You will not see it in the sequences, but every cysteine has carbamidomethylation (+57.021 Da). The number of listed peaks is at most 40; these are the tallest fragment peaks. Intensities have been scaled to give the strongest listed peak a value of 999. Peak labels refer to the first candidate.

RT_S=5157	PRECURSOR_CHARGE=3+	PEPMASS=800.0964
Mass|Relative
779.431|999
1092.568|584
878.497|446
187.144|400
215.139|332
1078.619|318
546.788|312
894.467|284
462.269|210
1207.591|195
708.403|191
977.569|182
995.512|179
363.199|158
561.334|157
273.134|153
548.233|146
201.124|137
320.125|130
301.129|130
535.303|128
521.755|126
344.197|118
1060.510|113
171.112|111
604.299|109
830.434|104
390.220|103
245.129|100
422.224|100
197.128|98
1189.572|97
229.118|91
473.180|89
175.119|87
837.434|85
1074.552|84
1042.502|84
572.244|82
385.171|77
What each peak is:
187.144	a2+
197.128	b2-H2O+
201.124	internal-TV
215.139	b2+
245.129	internal-PF
344.197	internal-VPF
390.220	y7++
422.224	y4+
535.303	y5+
779.431	y7+
830.434	b8+
878.497	y8+
977.569	y9+
1042.502	b10-H2O+
1060.510	b10+
1078.619	y10+
1092.568	y20++
1189.572	b11-H2O+
1207.591	b11+
First choice: TILQDSTATEFLTVVPFLSTSK 90%
Explained intensity: 61% | Cleavages seen: 10 of 21 | From protein: Apoptosis inhibitor 5 (PSYICH_LOCUS1230, A0A9P0CBN5) | Protein positions: 186-207 | Organism: Psylliodes chrysocephalus | Neutral mass: 2397.267 Da | Order taken from the database: T1-I2, L3-A8, T9-E10, P16-F17, S19-K22
Further peaks fit a co-eluting peptide: NWGDVSVFGDLDPTGEFVVSTR (3+, m/z 799.72): y1+ 175.119, b2+ 301.129, y3+ 363.199, y4+ 462.269, b4+ 473.180, y5+ 561.334, b5+ 572.244, y6+ 708.403, y8+ 894.467, y9+ 995.512

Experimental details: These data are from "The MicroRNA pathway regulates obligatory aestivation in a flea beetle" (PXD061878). Origin (species): Psylliodes chrysocephalus. The sample: material: whole body, adult females (pool of 4). Protease used: trypsin. The measurements used Q Exactive as the mass spectrometer and HCD for fragmentation.